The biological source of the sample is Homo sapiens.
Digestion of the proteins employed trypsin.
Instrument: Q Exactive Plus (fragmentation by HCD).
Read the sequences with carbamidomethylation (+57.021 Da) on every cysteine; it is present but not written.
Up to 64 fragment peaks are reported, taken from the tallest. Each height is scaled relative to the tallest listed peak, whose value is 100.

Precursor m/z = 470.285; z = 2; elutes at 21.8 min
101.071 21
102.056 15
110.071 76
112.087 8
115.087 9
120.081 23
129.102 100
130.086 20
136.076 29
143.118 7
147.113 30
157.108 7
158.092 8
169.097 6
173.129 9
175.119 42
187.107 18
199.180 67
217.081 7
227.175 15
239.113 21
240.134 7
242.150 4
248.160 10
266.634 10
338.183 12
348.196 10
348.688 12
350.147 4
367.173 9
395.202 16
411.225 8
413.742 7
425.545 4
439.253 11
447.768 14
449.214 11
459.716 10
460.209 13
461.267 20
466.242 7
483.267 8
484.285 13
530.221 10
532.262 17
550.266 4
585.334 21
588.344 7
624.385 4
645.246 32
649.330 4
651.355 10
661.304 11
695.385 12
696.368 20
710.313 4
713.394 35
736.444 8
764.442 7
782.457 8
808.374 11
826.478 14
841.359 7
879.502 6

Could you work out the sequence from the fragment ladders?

Converting the precursor at m/z 470.285 (2+) to neutral mass gives 938.555 Da.

y ladder as read from the C-terminus, with water plus a proton (19.018) as the base:
y1 147.113: +128.095 = K
y2 248.160: +101.047 = T
y4 484.285: +236.125 = tentatively H + V, order unknown
y5 585.334: +101.049 = T
y6 713.394: +128.060 = Q
y7 826.478: +113.084 = L/I
MH+ minus the last y ion: 113.08 = L/I

That gives LLQT<gap 236.125>TK; these steps do not settle the rest. Each L may be isoleucine.

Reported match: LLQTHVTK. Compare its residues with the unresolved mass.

HV accounts for the 236.125 gap (calc. 236.127).
Whole peptide: calculated 938.555 Da, measured 938.555.

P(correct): 0.99
Ion assignments: y1 +K = 147.113; y2 +T = 248.160; y4 +HV = 484.285; y5 +T = 585.334; y6 +Q = 713.394; y7 +L = 826.478; y7 2+ = 413.742; b2 +LL = 227.175; y1-H2O = 129.102; y1-NH3 = 130.086; y6-H2O = 695.385; y6-NH3 = 696.368; y6-H2O 2+ = 348.196; y6-NH3 2+ = 348.688; b4-NH3 = 439.253; a2 = 199.180; internal THV = 338.183; internal QTH = 367.173; internal QTHV = 466.242; immonium Q = 101.071; immonium H = 110.071